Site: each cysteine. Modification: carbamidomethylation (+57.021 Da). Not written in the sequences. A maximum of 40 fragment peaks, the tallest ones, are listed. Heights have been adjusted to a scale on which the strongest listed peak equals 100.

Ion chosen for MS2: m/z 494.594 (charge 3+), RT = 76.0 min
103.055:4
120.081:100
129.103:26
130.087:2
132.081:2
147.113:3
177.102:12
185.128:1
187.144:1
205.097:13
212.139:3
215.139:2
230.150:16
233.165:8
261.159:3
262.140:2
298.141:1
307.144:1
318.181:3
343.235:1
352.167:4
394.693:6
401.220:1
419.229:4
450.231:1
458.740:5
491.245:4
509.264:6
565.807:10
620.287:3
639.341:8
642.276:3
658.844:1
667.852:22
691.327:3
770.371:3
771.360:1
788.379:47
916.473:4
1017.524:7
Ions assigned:
ion	m/z
imm. F	120.081
y1-H2O	129.103
y1-NH3	130.087
y1	147.113
a2	177.102
internal-IT-CO	187.144
b2	205.097
internal-TK-H2O	212.139
internal-IT	215.139
internal-TK	230.150
internal-FI-CO	233.165
internal-FI	261.159
y2	262.140
internal-PAE	298.141
internal-GFI	318.181
internal-ITK	343.235
b3	352.167
y7++	394.693
internal-GFIT	419.229
y8-NH3++	450.231
y8++	458.740
y4	491.245
y9++	509.264
y10++	565.807
y5	620.287
y11++	639.341
internal-PAETQD	642.276
y12-H2O++	658.844
y12++	667.852
y6	691.327
y7-H2O	770.371
y7-NH3	771.360
y7	788.379
y8	916.473
y9	1017.524
ID: FGFITKPAETQDK (near certain, 99%)
Calculated mass: 1480.7562 Da | Bond coverage: 11 of 12 | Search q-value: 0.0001 | Protein match: 5'-3' exoribonuclease 1 (XRN1, P22147) | Location: 827-839 | Species: Saccharomyces cerevisiae | Observed mass: 1480.760 Da

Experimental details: In terms of species, the sample is from Saccharomyces cerevisiae. The sample: treatment: anti-FLAG pull-down (bait Xrn1-FLAG); extract: SDS-PAGE in-gel tryptic digest. Cleavage enzyme: trypsin. Instrument: Q Exactive; fragmentation: HCD.